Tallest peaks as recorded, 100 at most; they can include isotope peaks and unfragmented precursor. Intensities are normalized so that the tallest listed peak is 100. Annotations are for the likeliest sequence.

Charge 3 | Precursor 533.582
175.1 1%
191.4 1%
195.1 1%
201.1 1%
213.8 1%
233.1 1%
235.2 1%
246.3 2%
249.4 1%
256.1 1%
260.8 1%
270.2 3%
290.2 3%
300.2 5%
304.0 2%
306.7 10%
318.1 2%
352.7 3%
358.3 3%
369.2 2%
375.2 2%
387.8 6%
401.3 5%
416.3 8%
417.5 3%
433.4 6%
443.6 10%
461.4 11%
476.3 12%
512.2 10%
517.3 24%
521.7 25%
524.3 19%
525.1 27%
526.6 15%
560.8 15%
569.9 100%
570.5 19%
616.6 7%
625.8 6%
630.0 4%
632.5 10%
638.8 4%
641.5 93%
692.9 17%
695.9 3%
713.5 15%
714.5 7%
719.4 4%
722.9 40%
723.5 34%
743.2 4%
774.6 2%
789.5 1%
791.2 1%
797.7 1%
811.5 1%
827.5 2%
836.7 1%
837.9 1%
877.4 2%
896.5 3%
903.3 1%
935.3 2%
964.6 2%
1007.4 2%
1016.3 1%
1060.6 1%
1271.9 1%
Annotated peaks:
mz,ion
369.2,y3
270.2,y5 2+
713.5,y7
526.6,y11 2+
569.9,y12 2+
641.5,y13 2+
722.9,y14 2+
461.4,b4
517.3,y11-H2O 2+
560.8,y12-H2O 2+
632.5,y13-H2O 2+
300.2,b3-H2O
290.2,a3
433.4,a4
714.5,y7 M+1
Interpretation: GPYE[Methyl]SGSGHSSGLGHR
Probability correct: 0.90
Could also be: none
Chemical formula: C66H99N23O24 | Matched intensity: 55% | Backbone bonds with an ion: 7 of 15 | Protein: Hornerin (HRNR, Q86YZ3) | Taxon: Homo sapiens | Observed mass: 1597.724 Da

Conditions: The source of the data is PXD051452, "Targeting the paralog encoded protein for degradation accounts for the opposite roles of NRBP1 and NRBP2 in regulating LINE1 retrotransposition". organism=Homo sapiens. Experimental condition: strain: MCF-7; material: cells; extract: immunoprecipitate, in-gel trypsin digest. The protease used was trypsin. Fragment m/z values are accurate only to about 0.5.